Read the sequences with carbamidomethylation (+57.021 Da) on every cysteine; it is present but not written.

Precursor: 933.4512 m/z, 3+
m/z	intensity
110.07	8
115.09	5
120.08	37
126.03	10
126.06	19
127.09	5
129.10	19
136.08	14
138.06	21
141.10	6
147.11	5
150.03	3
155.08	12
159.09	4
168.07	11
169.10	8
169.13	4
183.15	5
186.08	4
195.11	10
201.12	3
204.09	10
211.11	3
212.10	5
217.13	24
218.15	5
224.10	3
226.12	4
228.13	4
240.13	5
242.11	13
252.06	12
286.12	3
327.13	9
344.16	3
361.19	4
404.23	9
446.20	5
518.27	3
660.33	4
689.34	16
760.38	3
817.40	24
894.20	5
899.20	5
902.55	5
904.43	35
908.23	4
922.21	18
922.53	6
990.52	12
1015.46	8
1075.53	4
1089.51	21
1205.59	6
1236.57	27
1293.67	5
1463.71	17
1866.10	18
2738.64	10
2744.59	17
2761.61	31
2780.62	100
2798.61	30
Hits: {"SGPFGQIFRPDNFVFGQSGAGNNWAK": 0.99}
PTMs: none; Formula: C128H180N36O36; Monoisotopic mass: 2797.3361 Da; Intensity explained: 38%; Cleavages seen: 15 of 25; Order taken from the database: S1-P3, Q6-R9, P10-F13, G16-Q17, G21-N22
Explained peaks: 120.08 is Imm-F; 904.43 is y9; 1236.57 is y12; 817.40 is y8; 1089.51 is y11; 129.10 is y1-H2O; 1463.71 is b13; 689.34 is y6; 242.11 is b3; 990.52 is b9; 404.23 is y3; 327.13 is int(PDN); 1015.46 is y10-NH3; 1205.59 is y22(2+); 446.20 is b5; 147.11 is y1; 218.15 is y2; 159.09 is Imm-W; 361.19 is int(NFV); 760.38 is y7; 344.16 is int(QSGA); 518.27 is y4; 201.12 is y2-NH3; 224.10 is b3-H2O; 286.12 is int(GNN)

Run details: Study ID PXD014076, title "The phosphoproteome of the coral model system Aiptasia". The sample is from Exaiptasia diaphana. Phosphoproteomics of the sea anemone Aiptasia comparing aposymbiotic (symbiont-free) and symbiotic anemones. Recorded for this sample: material: whole anemones; extract: TiO2 phosphopeptide enrichment after high pH fractionation. The sample was digested using trypsin. Note that fragments of known charge are reported as if singly charged.